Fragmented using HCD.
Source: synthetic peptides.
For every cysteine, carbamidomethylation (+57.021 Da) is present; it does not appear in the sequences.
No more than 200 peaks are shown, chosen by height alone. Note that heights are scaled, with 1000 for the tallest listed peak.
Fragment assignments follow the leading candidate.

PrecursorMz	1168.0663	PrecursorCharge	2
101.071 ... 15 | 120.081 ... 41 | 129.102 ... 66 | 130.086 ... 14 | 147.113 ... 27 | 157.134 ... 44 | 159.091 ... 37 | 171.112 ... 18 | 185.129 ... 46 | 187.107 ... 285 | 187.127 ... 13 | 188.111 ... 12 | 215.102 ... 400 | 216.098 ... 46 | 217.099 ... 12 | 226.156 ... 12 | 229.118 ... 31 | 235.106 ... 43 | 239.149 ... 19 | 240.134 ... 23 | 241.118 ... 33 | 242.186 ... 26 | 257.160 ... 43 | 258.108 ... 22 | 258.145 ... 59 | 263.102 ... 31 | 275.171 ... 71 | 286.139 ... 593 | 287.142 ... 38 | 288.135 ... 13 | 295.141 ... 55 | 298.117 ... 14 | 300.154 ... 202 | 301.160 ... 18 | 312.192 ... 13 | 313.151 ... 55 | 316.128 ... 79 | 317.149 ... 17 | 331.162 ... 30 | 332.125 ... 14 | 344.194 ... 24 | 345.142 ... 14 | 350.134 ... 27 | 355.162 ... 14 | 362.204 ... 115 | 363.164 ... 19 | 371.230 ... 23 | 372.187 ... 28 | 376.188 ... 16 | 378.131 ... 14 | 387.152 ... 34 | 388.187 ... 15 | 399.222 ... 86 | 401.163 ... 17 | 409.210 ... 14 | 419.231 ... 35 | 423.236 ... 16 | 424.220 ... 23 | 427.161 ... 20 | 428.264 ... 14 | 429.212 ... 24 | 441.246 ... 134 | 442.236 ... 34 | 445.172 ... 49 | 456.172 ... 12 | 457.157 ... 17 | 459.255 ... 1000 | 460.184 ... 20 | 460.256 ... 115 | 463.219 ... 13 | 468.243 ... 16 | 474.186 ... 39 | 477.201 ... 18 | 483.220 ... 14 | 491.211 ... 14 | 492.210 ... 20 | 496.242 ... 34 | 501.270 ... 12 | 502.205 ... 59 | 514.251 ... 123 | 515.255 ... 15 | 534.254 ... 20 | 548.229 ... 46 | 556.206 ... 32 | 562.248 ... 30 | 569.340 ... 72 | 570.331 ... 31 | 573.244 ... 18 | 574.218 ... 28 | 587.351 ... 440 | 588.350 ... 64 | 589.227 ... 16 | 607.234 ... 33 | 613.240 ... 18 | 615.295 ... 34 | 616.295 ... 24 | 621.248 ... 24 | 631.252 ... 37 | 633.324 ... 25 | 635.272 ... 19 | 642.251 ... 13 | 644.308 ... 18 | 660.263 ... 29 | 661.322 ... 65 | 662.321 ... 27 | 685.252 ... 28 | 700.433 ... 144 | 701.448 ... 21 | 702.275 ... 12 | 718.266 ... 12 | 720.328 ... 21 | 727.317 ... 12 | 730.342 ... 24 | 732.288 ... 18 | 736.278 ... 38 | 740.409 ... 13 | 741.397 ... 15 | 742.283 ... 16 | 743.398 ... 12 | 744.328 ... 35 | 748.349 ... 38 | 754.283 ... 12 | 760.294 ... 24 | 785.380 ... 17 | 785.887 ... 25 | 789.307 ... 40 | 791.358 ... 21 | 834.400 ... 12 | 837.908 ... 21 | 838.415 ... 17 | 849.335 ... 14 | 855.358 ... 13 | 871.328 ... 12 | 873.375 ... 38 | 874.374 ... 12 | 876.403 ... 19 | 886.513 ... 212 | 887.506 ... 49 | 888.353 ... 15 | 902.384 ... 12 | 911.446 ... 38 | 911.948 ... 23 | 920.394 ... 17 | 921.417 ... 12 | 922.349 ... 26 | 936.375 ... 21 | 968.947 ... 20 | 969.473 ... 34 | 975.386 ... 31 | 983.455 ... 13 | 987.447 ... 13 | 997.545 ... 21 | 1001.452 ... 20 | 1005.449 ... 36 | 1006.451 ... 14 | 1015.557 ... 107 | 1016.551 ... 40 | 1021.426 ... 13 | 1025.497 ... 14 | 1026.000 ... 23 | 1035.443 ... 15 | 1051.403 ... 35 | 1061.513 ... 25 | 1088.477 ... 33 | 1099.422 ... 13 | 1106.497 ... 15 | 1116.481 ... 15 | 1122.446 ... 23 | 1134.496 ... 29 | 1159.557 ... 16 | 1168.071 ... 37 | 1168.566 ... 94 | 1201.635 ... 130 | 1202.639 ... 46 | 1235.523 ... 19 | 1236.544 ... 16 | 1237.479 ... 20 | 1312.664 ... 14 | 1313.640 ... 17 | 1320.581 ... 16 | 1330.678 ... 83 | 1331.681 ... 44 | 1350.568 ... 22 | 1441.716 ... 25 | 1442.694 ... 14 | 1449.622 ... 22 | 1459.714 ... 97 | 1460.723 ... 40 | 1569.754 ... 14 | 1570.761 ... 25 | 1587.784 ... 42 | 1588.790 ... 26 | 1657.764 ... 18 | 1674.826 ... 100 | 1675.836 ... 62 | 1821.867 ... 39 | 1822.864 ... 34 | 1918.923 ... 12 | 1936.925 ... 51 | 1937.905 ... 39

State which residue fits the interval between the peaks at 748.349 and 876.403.
Peak-to-peak difference 128.054; matches glutamine (Q), residue mass 128.059.

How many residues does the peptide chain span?
19 amino acid residues.

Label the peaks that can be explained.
{"101.07": "imm. Q", "120.08": "imm. F", "129.10": "y1-H2O", "130.09": "y1-NH3", "147.11": "y1", "157.13": "AL-CO internal", "159.09": "imm. W", "171.11": "VA internal", "185.13": "AL internal", "187.11": "a2", "188.11": "a2+i", "215.10": "b2", "216.10": "SQ internal", "217.10": "SQ internal+i", "226.16": "KP internal", "229.12": "LD internal", "235.11": "FS internal", "242.19": "LK internal", "257.16": "y2-H2O", "258.11": "QE internal", "258.15": "a3", "263.10": "DF internal", "275.17": "y2", "286.14": "b3", "287.14": "b3+i", "288.14": "EW-CO internal", "295.14": "PSQ-H2O internal", "298.12": "EW-H2O internal", "300.15": "ALD internal", "301.16": "ALD internal+i", "313.15": "PSQ internal", "316.13": "EW internal", "332.13": "DFS-H2O internal", "344.19": "y3-H2O", "345.14": "SQE internal", "350.13": "DFS internal", "362.20": "y3", "363.16": "FSQ internal", "371.23": "a4", "376.19": "LDF internal", "387.15": "QEE internal", "399.22": "b4", "427.16": "EEW-H2O internal", "428.26": "WLK internal", "429.21": "EWL internal", "441.25": "y4-H2O", "445.17": "EEW internal", "459.26": "y4", "460.26": "y4+i", "463.22": "LDFS internal", "492.21": "FSQE internal", "496.24": "b5-H2O", "502.21": "WEW internal", "514.25": "b5", "515.26": "b5+i", "569.34": "y5-H2O", "570.33": "y5-NH3", "587.35": "y5", "588.35": "y5+i", "615.30": "WEWL internal", "616.30": "WEWL internal+i", "631.25": "EWEW internal", "633.32": "a6", "661.32": "b6", "662.32": "b6+i", "700.43": "y6", "730.34": "b7-H2O", "748.35": "b7", "785.38": "y12-H2O²⁺", "785.89": "y12-NH3²⁺", "837.91": "y13²⁺", "838.42": "y13²⁺+i", "876.40": "b8", "886.51": "y7", "911.45": "y14²⁺", "911.95": "y14²⁺+i", "968.95": "y15²⁺", "997.55": "y8-H2O", "1005.45": "b9", "1006.45": "b9+i", "1015.56": "y8", "1025.50": "y16²⁺", "1026.00": "y16²⁺+i", "1106.50": "a10", "1116.48": "b10-H2O", "1134.50": "b10", "1159.56": "precursor-NH3²⁺", "1168.07": "precursor²⁺", "1168.57": "precursor²⁺+i", "1201.64": "y9", "1202.64": "y9+i", "1312.66": "y10-H2O", "1313.64": "y10-NH3", "1320.58": "b11", "1330.68": "y10", "1331.68": "y10+i", "1441.72": "y11-H2O", "1442.69": "y11-NH3", "1449.62": "b12", "1459.71": "y11", "1460.72": "y11+i", "1569.75": "y12-H2O", "1570.76": "y12-NH3", "1587.78": "y12", "1588.79": "y12+i", "1657.76": "y13-NH3", "1674.83": "y13", "1675.84": "y13+i", "1821.87": "y14", "1822.86": "y14+i", "1936.93": "y15"}

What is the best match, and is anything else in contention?
DVALDFSQEEWEWLKPSQK [secure, 99%]